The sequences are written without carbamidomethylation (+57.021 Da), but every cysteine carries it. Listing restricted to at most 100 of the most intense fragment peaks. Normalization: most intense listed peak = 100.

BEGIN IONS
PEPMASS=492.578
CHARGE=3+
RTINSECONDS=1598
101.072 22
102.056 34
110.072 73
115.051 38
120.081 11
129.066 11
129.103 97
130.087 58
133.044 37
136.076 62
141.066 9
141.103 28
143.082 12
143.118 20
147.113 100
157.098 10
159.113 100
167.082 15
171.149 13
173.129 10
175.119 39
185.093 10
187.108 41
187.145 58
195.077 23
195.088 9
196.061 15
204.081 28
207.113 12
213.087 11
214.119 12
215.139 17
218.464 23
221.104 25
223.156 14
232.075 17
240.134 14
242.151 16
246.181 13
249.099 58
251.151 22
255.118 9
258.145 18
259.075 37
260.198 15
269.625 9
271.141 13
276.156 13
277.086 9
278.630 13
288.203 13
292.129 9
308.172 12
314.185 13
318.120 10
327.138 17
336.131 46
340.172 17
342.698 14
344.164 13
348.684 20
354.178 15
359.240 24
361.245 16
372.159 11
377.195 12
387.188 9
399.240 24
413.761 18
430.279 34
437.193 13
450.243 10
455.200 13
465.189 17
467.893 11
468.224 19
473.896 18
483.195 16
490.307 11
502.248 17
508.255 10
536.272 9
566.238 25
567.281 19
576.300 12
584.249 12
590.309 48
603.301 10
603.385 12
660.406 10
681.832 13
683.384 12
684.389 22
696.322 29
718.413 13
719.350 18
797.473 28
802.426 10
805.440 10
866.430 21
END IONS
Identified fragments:
* 147.113 = y1
* 129.103 = y1-H2O
* 110.072 = imm H
* 249.099 = b2
* 130.087 = y1-NH3
* 336.131 = b3
* 566.238 = b5-H2O
* 221.104 = a2
* 101.072 = imm Q
* 327.138 = b6-H2O^2
* 232.075 = b2-NH3
* 465.189 = b4-H2O
* 483.195 = b4
* 361.245 = y3
* 260.198 = y2
* 718.413 = y5
* 603.385 = y4
* 584.249 = b5
* 120.081 = imm F
* 805.440 = y6
* 318.120 = b3-H2O
Possible identities:
* (-17.03)-QHSFTSSDK(+114.04)TIK - 0.99
Modifications: cyclisation to pyroglutamate on the N-terminus and a diglycine remnant of ubiquitin on K9
Share of listed intensity explained: 30%
Measured neutral mass: 1474.712 Da
Order not shown by the fragments: Q1-H2

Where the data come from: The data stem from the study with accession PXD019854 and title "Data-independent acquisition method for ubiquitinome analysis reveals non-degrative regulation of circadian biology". Taxon: Homo sapiens. The study develops a data-independent acquisition workflow for antibody-enriched diGly (ubiquitin remnant) peptides and applies it to TNF signaling and the circadian ubiquitinome in human cell lines. Conditions of this sample: strain: U2OS; material: cells; treatment: MG132 (proteasome inhibitor); dose: 10 µM; time: 4 h; medium: DMEM with 10% fetal bovine serum; extract: diGly (K-ε-GG) antibody enrichment; fraction: pool P1. The enzyme used for digestion was trypsin. Data were collected with HCD fragmentation on Q Exactive.